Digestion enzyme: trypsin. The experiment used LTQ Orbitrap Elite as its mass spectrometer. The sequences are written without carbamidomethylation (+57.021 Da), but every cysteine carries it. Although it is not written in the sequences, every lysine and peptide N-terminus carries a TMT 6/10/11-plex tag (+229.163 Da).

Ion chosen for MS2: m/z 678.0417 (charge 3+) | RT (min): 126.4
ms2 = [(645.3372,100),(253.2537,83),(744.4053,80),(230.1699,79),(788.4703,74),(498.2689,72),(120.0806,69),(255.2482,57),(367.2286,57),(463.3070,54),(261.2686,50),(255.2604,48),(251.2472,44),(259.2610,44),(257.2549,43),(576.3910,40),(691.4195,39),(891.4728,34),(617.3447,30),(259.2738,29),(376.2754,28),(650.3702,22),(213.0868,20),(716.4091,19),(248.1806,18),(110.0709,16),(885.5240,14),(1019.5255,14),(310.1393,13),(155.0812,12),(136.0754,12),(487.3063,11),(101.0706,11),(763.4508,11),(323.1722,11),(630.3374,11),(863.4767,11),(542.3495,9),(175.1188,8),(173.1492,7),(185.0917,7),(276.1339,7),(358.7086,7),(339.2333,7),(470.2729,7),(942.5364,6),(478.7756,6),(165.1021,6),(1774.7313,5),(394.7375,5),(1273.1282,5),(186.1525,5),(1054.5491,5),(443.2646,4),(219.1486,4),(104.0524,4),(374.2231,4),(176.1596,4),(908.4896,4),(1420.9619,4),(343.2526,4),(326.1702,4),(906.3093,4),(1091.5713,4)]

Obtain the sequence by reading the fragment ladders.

Precursor record: m/z 678.0417 | charge 3+ | neutral mass 2031.103 Da.

Starting from water plus a proton (19.018), the y series reads from the C-terminus:
y1 376.2754: +357.2576 = K(+229.16)
y2 463.3070: +87.0316 = S
y3 576.3910: +113.0840 = L/I
y4 691.4195: +115.0285 = D
y5 788.4703: +97.0508 = P
y6 885.5240: +97.0537 = P
y7 942.5364: +57.0124 = G
What remains between the final y ion and the whole peptide (MH+)? 1089.57 = residues not identified by this step

Beginning at a proton (1.007), read the b ions from the N-terminus:
b1 367.2286: +366.2213 = H with the terminal +229.16
b2 498.2689: +131.0403 = M
b3 645.3372: +147.0683 = F
b4 744.4053: +99.0681 = V
b5 891.4728: +147.0675 = F
b6 1019.5255: +128.0527 = Q

Across the two ladders, b 1019.5255 to the complement of y 942.5364: 71.06 = A

The matched peptide reads HMFVFQAGPPDISK and has a calculated mass of 2031.102 Da. These steps cannot tell L from I.

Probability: 0.99
Peak assignments:
101.0706: immonium Q
104.0524: immonium M
110.0709: immonium H
120.0806: immonium F
155.0812: GP internal
185.0917: PD-CO internal
213.0868: PD internal
230.1699: cleaved tag
276.1339: FQ internal
310.1393: PPD internal
323.1722: b(3)^2
326.1702: PDI internal
339.2333: a(1)
367.2286: b(1)
376.2754: y(1)
394.7375: y(5)^2
443.2646: y(6)^2
463.3070: y(2)
470.2729: a(2)
498.2689: b(2)
576.3910: y(3)
617.3447: a(3)
645.3372: b(3)
691.4195: y(4)
716.4091: a(4)
744.4053: b(4)
788.4703: y(5)
863.4767: a(5)
885.5240: y(6)
891.4728: b(5)
942.5364: y(7)
1019.5255: b(6)